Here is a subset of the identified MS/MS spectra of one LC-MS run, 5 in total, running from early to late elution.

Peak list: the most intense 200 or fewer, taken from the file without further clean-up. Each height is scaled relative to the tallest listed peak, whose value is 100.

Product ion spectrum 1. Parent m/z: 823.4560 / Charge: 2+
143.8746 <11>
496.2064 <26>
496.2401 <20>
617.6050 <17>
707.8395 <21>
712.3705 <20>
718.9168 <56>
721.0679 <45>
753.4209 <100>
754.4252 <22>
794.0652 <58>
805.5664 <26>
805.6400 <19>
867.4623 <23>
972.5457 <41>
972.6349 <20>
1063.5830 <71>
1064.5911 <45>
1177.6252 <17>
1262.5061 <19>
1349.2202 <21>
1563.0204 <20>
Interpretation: AAVVQNPVNPPQNAVK
How sure: fairly high
Modified residues: none; Protein's organism: Spironucleus salmonicida; Precursor neutral mass: 1644.897 Da; Residues whose order the peaks leave open: A1-Q5, P7-V8, P10-K16
Assigned peaks: y7 = 753.4209, y8 = 867.4623, y10 = 1063.5830, y11 = 1177.6252, y7 iso1 = 754.4252, y10 iso1 = 1064.5911

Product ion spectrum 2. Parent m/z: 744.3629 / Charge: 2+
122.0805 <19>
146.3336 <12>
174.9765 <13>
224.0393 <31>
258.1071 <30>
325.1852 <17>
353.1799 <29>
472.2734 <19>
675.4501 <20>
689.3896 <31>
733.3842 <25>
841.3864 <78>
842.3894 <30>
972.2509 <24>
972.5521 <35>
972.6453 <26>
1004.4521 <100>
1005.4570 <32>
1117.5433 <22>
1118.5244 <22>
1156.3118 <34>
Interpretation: EQILYSVEDYTK
How sure: fairly high
Modified residues: none; Protein's organism: Spironucleus salmonicida; Precursor neutral mass: 1486.711 Da; Residues whose order the peaks leave open: E1-Q2, S6-K12
Assigned peaks: y7 = 841.3864, y8 = 1004.4521, y9 = 1117.5433, b2 = 258.1071, b3-H2O = 353.1799, y7 iso1 = 842.3894, y8 iso1 = 1005.4570

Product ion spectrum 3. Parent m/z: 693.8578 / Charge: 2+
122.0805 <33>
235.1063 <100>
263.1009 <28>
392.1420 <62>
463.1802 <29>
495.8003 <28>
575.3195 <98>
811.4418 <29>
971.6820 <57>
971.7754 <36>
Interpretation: DFEAIVHPIMSK
How sure: fairly high
Modified residues: none; Precursor neutral mass: 1385.701 Da; Residues whose order the peaks leave open: D1-F2, V6-H7, P8-K12
Assigned peaks: y5 = 575.3195, y7 = 811.4418, b2 = 263.1009, b3 = 392.1420, b4 = 463.1802, a2 = 235.1063

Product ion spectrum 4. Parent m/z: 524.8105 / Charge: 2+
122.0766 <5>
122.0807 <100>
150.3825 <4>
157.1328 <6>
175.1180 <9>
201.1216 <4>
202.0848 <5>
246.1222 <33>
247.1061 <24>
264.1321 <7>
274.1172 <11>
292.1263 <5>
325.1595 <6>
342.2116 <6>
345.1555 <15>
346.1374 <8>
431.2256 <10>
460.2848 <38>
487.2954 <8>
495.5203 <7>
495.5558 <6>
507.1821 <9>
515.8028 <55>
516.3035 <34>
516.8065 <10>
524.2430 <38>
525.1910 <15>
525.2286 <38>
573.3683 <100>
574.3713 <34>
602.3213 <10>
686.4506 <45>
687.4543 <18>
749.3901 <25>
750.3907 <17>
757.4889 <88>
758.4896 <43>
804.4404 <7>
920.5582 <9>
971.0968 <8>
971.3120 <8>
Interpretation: QYAILTLAR
How sure: high
Modified residues: none; Protein's organism: Spironucleus salmonicida; Precursor neutral mass: 1047.606 Da; Residues whose order the peaks leave open: T6-A8
Assigned peaks: y1 = 175.1180, y4 = 460.2848, y5 = 573.3683, y6 = 686.4506, y7 = 757.4889, y8 = 920.5582, b2 = 292.1263, y3-NH3 = 342.2116, b2-H2O = 274.1172, b3-H2O = 345.1555, b3-NH3 = 346.1374, a2 = 264.1321, precursor-H2O²⁺ = 515.8028, precursor-H2O²⁺ iso1 = 516.3035, precursor-H2O²⁺ iso2 = 516.8065, y5 iso1 = 574.3713, y6 iso1 = 687.4543, y7 iso1 = 758.4896

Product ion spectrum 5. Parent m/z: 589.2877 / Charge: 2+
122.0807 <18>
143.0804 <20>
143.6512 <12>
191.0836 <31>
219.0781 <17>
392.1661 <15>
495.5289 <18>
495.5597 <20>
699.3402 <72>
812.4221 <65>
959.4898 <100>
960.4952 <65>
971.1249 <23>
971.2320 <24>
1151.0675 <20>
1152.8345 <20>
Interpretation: SMFINFGYAK
How sure: fairly high
Modified residues: none; Protein's organism: Spironucleus salmonicida; Precursor neutral mass: 1176.561 Da; Residues whose order the peaks leave open: S1-M2, N5-K10
Assigned peaks: y6 = 699.3402, y7 = 812.4221, y8 = 959.4898, b2 = 219.0781, a2 = 191.0836, y8 iso1 = 960.4952

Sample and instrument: Sampled organism(s): Spironucleus salmonicida. The study looks at the endocytic system of Giardia lamblia and related metamonads, including clathrin heavy chain (CHC) and light chain across lineages. For Spironucleus salmonicida, HA-tagged CHC interactors were identified by native (non-cross-linked) co-immunoprecipitation, with co-IPs from non-transgenic wild-type parasites as controls. Sample details: extract: native anti-HA co-immunoprecipitation eluate. Proteins were digested with trypsin. Data acquired on Orbitrap Fusion Lumos.